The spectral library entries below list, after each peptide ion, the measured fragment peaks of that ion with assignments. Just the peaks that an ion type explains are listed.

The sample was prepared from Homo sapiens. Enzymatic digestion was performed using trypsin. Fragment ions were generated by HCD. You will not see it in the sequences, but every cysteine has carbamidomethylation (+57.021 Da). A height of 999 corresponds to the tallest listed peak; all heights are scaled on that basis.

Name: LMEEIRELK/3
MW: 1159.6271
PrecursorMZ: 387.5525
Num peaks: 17
102.06 310 immonium E
104.05 357 immonium M
129.10 858 y1-H2O
130.09 627 y1-NH3
147.11 999 y1
217.14 536 a2
260.20 349 y2
329.72 89 y5^2
371.23 193 y3-H2O
449.75 259 y7-H2O^2
458.76 359 y7^2
524.28 594 y8^2
545.34 64 y4
658.42 233 y5
769.45 82 y6-H2O
787.47 332 y6
916.51 188 y7
Confidence in the match: 0.99

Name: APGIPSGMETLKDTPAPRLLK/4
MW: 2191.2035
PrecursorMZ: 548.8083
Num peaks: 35
102.06 139 immonium E
104.05 166 immonium M
129.10 664 y1-H2O
130.09 227 y1-NH3
141.10 477 a2
147.11 302 y1
155.08 873 internal-PG
157.10 219 internal-PS-CO
169.10 507 b2
185.09 147 internal-PS
226.12 873 b3
233.16 267 y6^3
242.11 198 internal-PSG
268.17 307 internal-PGI
311.21 971 a4
339.20 369 b4
373.15 52 internal-PSGM
397.76 190 y7^2
448.29 306 y8^2
502.19 115 internal-PSGME
569.85 129 y10^2
618.68 999 y17^3
626.43 373 y5
676.92 71 y12^2
741.43 132 y13^2
794.52 805 y7
806.95 56 y14^2
835.46 245 y15^2
869.98 148 y16-H2O^2
878.99 503 y16^2
895.57 287 y8
927.51 283 y17^2
941.45 53 b10
1010.60 353 y9
1138.69 152 y10
Confidence in the match: 0.99

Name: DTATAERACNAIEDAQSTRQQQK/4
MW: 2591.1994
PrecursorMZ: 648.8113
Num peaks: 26
101.07 79 immonium Q
102.06 91 immonium E
129.10 299 y1-H2O
130.09 102 y1-NH3
145.10 88 internal-TA-CO
147.11 198 y1
173.09 100 internal-TA
189.09 637 a2
199.07 552 b2-H2O
217.08 408 b2
243.13 78 internal-IE
270.11 323 b3-H2O
371.16 77 b4-H2O
537.79 239 y9^2
595.30 137 y10^2
644.30 86 parent-H2O^4
644.55 92 parent-NH3^4
659.82 340 y11^2
668.66 142 y17^3
711.68 283 y18^3
716.37 224 y12^2
735.36 642 y19^3
769.04 999 y20^3
792.72 964 y21^3
875.47 83 y7
986.51 101 y8-NH3
Confidence in the match: 0.99